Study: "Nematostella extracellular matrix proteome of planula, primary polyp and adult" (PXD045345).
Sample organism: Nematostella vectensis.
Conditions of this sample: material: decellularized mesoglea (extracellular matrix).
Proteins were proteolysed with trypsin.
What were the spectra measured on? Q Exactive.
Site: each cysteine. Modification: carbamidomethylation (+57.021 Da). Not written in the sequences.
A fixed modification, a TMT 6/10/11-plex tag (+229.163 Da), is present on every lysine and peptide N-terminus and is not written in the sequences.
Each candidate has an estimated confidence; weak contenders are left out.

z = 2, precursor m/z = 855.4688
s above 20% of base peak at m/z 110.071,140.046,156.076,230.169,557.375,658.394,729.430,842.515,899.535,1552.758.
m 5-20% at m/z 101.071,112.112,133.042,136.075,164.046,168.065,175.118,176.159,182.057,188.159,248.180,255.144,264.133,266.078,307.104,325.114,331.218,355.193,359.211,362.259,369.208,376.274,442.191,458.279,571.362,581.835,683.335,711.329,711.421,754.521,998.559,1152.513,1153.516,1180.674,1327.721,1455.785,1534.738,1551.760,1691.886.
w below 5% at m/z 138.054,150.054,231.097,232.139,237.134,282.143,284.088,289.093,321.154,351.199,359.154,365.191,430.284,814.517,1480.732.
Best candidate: EVISALGPTTEQVH (99%)
Mods: only the fixed ones
Molecular formula: C72[13C]4H125N18[15N]O25
Backbone bonds with an ion: 10 of 13
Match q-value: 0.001
Fragment assignments:
y1+	156.076
intact tag	230.169
b6+	842.515
imm. H	110.071
b7+	899.535
b5+	729.430
b4+	658.394
b1+	359.211
y2+	255.144
b2+	458.279
b3+	571.362
b10-H2O+	1180.674
b5-H2O+	711.421
imm. Q	101.071
a1+	331.218
b11+	1327.721
b12+	1455.785
TEQ internal	359.154
a2+	430.284
TE internal	231.097
a6+	814.517
y3-H2O+	365.191
y2-H2O+	237.134